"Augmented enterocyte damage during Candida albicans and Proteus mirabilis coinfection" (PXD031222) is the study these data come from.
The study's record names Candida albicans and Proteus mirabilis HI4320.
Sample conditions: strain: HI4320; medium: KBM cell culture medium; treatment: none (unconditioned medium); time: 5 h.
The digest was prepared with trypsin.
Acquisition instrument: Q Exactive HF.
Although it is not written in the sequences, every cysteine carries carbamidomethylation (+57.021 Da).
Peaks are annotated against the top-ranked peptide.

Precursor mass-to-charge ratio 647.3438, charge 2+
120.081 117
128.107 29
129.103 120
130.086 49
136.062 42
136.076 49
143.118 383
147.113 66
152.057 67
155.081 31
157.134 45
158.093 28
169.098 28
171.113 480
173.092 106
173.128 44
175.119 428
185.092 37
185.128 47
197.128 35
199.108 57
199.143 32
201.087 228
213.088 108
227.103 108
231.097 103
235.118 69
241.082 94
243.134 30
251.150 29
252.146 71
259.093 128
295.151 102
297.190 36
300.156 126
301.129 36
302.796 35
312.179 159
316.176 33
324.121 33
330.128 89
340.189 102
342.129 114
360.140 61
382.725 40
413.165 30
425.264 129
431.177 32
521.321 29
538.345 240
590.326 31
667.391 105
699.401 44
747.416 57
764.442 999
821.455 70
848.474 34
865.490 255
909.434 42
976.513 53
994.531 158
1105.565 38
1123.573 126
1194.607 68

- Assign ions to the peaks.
  - y1 +R, 175.12
- y2 +H, 312.18
- y3 +I, 425.26
- y4 +L, 538.35
- y5 +E, 667.39
- y6 +P, 764.44
- y6(2+), 382.73
- y7 +T, 865.49
- y8 +E, 994.53
- y9 +E, 1123.57
- y10 +A, 1194.61
- b2 +VA, 171.11
- b3 +E, 300.16
- y1-NH3, 158.09
- y2-NH3, 295.15
- y4-NH3, 521.32
- y6-NH3, 747.42
- y8-H2O, 976.51
- y9-H2O, 1105.57
- a2, 143.12
- AE-CO internal, 173.09
- TP internal, 199.11
- AE internal, 201.09
- ET-H2O internal, 213.09
- PE internal, 227.10
- ET internal, 231.10
- EE-H2O internal, 241.08
- EL internal, 243.13
- IH internal, 251.15
- EE internal, 259.09
- AEE internal, 330.13
- PEL internal, 340.19
- EET-H2O internal, 342.13
- EET internal, 360.14
- AEET internal, 431.18
- PELIH internal, 590.33

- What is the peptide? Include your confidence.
  * VAEETPELIHR (very strong, 99%)

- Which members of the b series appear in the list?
  b2 and b3.

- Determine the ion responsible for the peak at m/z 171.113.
  The peak at m/z 171.113 is b2: the first 2 residues (VA), charge 1+.

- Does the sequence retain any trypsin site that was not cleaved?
  No site was missed.